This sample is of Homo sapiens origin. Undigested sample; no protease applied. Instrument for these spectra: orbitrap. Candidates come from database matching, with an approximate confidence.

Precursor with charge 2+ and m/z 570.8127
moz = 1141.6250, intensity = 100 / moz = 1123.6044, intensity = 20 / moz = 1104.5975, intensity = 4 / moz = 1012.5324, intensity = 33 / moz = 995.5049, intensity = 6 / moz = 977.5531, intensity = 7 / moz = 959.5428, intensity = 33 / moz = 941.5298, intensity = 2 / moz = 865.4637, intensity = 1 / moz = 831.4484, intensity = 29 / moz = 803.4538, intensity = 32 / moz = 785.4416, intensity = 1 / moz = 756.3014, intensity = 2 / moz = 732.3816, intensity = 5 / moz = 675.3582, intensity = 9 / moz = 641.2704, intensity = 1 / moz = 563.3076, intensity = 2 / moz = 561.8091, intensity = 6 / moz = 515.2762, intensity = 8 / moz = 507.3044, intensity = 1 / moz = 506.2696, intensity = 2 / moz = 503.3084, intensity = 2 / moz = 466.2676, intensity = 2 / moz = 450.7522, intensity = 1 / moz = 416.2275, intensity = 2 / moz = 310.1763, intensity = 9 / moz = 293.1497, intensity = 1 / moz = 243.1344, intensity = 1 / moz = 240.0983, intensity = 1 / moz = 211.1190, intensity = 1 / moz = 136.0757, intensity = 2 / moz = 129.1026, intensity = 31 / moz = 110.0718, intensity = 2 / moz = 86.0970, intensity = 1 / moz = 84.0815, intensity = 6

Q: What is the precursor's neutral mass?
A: Take the m/z, subtract 1.00728, multiply what remains by 2, and you get 1139.611 Da.

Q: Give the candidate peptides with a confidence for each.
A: ARFKGDGVKY
Probability correct: 0.99

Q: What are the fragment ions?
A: immonium K-NH3 = 84.0815 | immonium Y = 136.0757 | b2-NH3 = 211.1190 | y2-NH3 = 293.1497 | y2 = 310.1763 | b8²⁺ = 416.2275 | y4 = 466.2676 | b4 = 503.3084 | prec-H2O²⁺ = 561.8091 | b6 = 675.3582 | b7 = 732.3816 | a8 = 803.4538 | b8 = 831.4484 | b9-H2O = 941.5298 | b9 = 959.5428

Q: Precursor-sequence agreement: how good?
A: Since the calculated m/z is 570.8116, the error works out to +1.8 ppm.

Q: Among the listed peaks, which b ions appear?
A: b4, b6, b7, b8 and b9.